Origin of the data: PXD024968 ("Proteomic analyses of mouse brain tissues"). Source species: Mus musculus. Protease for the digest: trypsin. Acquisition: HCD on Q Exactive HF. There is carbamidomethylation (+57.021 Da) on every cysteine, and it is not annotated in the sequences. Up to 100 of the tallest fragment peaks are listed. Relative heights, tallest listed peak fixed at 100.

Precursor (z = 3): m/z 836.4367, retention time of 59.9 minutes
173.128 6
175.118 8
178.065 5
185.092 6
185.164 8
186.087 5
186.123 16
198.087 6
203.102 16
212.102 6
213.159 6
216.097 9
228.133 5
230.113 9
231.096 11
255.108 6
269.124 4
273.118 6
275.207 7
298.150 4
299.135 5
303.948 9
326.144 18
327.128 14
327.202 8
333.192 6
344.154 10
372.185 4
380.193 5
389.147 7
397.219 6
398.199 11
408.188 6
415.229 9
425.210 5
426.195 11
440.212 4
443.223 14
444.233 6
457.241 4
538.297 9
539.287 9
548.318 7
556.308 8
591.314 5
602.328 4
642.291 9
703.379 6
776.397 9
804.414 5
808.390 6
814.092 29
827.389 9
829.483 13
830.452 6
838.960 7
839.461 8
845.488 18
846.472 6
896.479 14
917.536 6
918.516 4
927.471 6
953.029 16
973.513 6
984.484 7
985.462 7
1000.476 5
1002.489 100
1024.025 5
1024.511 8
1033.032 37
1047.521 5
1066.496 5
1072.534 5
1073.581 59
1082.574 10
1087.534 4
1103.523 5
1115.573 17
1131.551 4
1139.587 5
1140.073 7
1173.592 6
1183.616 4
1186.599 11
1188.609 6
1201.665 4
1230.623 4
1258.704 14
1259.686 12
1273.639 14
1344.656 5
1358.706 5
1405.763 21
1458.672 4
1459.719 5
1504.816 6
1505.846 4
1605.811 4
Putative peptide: AGTNVCLDATVFGKPMPTVSWKK - 90%
PTMs: only the fixed ones | Chemical formula: C112H179N29O32S2 | Theoretical neutral mass: 2506.2712 Da | Error: +6.8 ppm | Matched intensity: 40% | Cleavages seen: 14 of 22 | Organism: Mus musculus | Measured neutral mass: 2506.288 Da | Residues whose order the peaks leave open: A1-T3, A9-T10, P15-M16, P17-V19, S20-W21
Marked peaks: b3-H2O = 212.102; b3 = 230.113; internal-GTN-H2O = 255.108; internal-GTN = 273.118; y2 = 275.207; b4-H2O = 326.144; b4-NH3 = 327.128; internal-FGK = 333.192; b4 = 344.154; internal-GTNV = 372.185; internal-CLD = 389.147; a5 = 415.229; b5-H2O = 425.210; b5-NH3 = 426.195; b5 = 443.223; y4 = 548.318; y12²⁺ = 703.379; y15-NH3²⁺ = 830.452; y15²⁺ = 838.960; y15²⁺ isotope = 839.461; y7 = 845.488; y16²⁺ = 896.479; y17²⁺ = 953.029; y18-H2O²⁺ = 1024.025; y18-NH3²⁺ = 1024.511; y18²⁺ = 1033.032; y9 = 1073.581; y19²⁺ = 1082.574; y20²⁺ = 1139.587; y10 = 1201.665; y11 = 1258.704; y12 = 1405.763; y13 = 1504.816